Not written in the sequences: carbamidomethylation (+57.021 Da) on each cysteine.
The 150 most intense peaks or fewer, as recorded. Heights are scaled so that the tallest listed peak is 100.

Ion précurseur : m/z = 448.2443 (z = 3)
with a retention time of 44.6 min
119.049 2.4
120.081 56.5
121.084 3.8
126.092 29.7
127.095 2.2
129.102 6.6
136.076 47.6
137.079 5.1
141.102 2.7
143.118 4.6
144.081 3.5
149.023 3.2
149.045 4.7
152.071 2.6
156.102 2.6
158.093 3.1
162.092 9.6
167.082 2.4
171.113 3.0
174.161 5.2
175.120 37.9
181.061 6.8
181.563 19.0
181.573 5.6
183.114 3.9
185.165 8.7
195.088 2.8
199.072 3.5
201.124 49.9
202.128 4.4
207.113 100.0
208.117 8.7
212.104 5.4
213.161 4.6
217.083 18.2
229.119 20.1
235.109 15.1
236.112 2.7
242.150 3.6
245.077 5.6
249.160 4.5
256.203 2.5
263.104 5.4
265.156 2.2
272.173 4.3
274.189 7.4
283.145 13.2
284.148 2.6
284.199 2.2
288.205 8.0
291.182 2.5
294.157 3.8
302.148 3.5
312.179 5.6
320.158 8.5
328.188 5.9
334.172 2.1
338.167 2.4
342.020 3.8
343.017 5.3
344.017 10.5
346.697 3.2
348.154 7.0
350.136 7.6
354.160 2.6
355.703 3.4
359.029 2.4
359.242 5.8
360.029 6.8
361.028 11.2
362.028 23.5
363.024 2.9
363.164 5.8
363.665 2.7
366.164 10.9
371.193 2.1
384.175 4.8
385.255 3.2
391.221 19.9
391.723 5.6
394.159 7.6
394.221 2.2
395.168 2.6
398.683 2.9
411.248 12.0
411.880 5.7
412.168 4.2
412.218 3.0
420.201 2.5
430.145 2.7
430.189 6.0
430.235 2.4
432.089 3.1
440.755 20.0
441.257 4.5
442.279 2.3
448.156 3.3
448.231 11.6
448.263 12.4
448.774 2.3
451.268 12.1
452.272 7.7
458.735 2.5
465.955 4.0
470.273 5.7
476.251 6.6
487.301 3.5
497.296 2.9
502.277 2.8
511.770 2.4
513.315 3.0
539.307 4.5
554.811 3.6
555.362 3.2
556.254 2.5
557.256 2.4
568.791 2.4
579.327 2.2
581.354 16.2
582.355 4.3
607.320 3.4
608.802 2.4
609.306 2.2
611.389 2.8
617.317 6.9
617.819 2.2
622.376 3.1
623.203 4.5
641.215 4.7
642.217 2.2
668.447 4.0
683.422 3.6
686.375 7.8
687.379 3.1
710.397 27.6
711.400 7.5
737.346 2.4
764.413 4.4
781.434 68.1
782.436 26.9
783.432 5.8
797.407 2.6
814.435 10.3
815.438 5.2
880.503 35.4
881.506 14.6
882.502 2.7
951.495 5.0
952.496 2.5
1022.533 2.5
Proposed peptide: SFDIVAEK(+42.01)HVR - 99%
Monoisotopic mass: 1341.7041 Da
Intensity explained: 54%
Bonds covered: 9 of 10
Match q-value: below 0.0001
Protein's organism: Saccharomyces cerevisiae
Observed mass: 1341.711 Da
Explained peaks: 175.120 (y1); 274.189 (y2); 411.248 (y3); 581.354 (y4); 291.182 (y4++); 710.397 (y5); 355.703 (y5++); 781.434 (y6); 391.221 (y6++); 880.503 (y7); 440.755 (y7++); 497.296 (y8++); 554.811 (y9++); 235.109 (b2); 350.136 (b3); 158.093 (y1-NH3); 394.221 (y3-NH3); 346.697 (y5-H2O++); 764.413 (y6-NH3); 207.113 (a2); 171.113 (int(VA)); 185.165 (int(IV-CO)); 201.124 (int(DI-CO)); 213.161 (int(IV)); 229.119 (int(DI)); 263.104 (int(FD)); 284.199 (int(IVA)); 328.188 (int(DIV)); 371.193 (int(AEK(+42.01))); 120.081 (Imm-F); 126.092 (Imm-K(ac)-NH3); 143.118 (Imm-K(ac)); 121.084 (Imm-F 13C); 127.095 (Imm-K(ac)-NH3 13C); 202.128 (int(DI-CO) 13C); 208.117 (a2 13C); 236.112 (b2 13C); 391.723 (y6++ 13C); 441.257 (y7++ 13C); 582.355 (y4 13C); 711.400 (y5 13C); 782.436 (y6 13C); 783.432 (y6 13C2); 881.506 (y7 13C); 882.502 (y7 13C2)
Looks chimeric with: DEYFPNAHQFNIHR (4+, m/z 447.71): 245.077 (b2); 312.179 (y2); 539.307 (y4); 686.375 (y5); 814.435 (y6); 951.495 (y7); 1022.533 (y8)

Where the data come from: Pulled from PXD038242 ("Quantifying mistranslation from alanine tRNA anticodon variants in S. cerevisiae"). Material from Saccharomyces cerevisiae was analysed. Sample conditions: material: cells; medium: medium lacking leucine and uracil. The peptides come from proteins digested with trypsin. Which instrument and fragmentation? Orbitrap Eclipse and HCD.